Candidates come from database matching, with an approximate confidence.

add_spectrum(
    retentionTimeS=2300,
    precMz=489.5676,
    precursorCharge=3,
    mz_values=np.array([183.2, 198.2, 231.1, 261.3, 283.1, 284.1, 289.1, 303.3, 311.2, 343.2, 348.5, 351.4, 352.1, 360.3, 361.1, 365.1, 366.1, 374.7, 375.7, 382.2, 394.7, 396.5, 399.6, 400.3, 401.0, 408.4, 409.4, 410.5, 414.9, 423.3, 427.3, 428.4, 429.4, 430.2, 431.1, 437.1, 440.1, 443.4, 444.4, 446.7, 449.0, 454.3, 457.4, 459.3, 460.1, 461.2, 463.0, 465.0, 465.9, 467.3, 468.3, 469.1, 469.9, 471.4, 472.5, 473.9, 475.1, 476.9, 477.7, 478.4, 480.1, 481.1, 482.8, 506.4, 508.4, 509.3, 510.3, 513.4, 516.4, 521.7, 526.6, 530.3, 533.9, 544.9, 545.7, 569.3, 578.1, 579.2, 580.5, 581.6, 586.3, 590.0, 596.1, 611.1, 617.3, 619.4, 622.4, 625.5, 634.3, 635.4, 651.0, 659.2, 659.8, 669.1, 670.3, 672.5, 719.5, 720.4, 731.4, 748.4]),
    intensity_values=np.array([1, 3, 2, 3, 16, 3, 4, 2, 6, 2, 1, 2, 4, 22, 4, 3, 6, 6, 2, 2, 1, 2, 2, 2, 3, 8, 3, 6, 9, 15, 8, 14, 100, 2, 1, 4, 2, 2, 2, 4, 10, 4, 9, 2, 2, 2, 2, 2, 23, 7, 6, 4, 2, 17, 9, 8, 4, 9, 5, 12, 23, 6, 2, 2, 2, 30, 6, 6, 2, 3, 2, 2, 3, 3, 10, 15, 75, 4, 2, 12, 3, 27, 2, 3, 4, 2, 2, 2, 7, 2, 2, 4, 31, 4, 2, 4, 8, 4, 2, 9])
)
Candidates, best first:
#1 (+57.02)-C(+57.02)AGC(+57.02)KNPITGFGK [likely]
#2 C(+57.02)AGC(+57.02)K(+57.02)NPITGFGK [unlikely]
The site of the modification is ambiguous.
Neutral mass: 1465.681 Da
Fragment matches, assuming the first:
- 509.3: y5+
- 622.4: y6+
- 719.5: y7+
- 360.3: y7++
- 590.0: y11++
- 289.1: b2+
- 634.3: b5+
- 748.4: b6+
- 423.3: b7++
- 480.1: b8++
- 510.3: y5+ 13C
- 635.4: b5+ 13C
- 720.4: y7+ 13C

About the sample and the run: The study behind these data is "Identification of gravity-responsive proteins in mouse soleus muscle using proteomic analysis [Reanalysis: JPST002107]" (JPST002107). The sample under study is from Mus musculus. Conditions of this sample: strain: C57BL/6J; material: soleus muscle; treatment: hypergravity. Protease for the digest: trypsin. Spectra from LTQ Orbitrap Elite. Expect fragment mass errors of up to 0.5 m/z.